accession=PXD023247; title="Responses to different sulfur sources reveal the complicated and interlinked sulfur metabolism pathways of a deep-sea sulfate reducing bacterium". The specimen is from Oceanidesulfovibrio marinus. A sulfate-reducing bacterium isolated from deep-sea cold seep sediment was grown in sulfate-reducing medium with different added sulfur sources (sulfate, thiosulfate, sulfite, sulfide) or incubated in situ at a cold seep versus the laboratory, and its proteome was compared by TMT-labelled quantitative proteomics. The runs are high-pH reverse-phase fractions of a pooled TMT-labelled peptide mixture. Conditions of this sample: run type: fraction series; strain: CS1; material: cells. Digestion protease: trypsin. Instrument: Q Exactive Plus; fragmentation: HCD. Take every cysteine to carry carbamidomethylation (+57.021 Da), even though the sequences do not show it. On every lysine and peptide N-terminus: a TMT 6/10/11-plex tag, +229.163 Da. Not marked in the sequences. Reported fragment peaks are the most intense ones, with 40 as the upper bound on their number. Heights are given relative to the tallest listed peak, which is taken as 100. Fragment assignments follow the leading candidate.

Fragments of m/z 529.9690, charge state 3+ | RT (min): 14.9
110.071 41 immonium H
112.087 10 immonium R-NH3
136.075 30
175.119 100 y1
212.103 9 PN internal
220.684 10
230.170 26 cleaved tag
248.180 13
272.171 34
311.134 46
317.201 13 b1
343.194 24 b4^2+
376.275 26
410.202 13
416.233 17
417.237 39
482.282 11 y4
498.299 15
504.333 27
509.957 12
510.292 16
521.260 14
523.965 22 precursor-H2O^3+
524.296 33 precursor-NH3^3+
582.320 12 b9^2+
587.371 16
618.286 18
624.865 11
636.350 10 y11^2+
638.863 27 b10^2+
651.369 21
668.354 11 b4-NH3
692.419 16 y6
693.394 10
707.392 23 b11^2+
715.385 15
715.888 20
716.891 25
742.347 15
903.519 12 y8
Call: SPDRPNPIGLHR
Match confidence: very strong
PTMs: only the fixed ones
Molecular formula: C66[13C]4H115N22[15N]O19
Precursor mass error: +0.5 ppm
Explained intensity: 46%
Protein: tRNA (N6-threonylcarbamoyladenosine(37)-N6)-methyltransferase TrmO (tsaA, A0A6P1ZH42)
Species: Oceanidesulfovibrio marinus
Neutral mass: 1586.885 Da